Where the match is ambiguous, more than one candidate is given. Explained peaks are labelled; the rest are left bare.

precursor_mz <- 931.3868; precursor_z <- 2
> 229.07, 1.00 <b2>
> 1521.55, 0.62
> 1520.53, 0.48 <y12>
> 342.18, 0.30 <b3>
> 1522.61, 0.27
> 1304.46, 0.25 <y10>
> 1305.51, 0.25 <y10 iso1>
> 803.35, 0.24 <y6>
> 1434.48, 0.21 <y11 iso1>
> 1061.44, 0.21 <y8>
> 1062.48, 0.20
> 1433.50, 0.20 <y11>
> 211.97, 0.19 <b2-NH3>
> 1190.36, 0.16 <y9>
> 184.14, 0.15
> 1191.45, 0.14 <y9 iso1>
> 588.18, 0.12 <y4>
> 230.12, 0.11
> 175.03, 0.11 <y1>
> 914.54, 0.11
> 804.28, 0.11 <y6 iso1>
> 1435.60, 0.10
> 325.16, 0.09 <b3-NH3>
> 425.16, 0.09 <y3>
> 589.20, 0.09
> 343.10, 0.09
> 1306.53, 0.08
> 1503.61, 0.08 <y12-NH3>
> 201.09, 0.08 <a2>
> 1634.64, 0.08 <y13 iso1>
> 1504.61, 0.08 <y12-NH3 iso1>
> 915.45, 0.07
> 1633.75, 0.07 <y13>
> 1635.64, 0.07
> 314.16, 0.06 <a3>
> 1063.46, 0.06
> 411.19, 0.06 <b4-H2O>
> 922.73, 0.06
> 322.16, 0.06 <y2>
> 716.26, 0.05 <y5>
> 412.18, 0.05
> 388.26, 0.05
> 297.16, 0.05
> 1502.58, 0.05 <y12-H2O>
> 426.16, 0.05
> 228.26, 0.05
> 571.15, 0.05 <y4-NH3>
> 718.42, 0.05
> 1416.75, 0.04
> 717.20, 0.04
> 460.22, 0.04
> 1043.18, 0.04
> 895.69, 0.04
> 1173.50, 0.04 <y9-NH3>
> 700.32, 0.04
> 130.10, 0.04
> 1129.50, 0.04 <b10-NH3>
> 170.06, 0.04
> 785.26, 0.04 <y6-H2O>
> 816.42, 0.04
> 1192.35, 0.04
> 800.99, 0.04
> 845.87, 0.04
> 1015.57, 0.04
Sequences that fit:
1. NNISENEEESQYCFR (prob. 99%)
Error: +0.3 ppm | Share of listed intensity explained: 63% | Bonds covered: 12 of 14

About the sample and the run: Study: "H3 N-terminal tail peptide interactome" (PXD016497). The sample originates from Xenopus laevis. Sample conditions: material: egg extract; extract: biotinylated H3.3 N-terminal tail peptide pull-down, streptavidin beads. Peptides were produced with trypsin as the protease. MS2 spectra: HCD, acquired on Orbitrap Fusion. Fragments were measured at unit resolution, so match them within 0.5 m/z.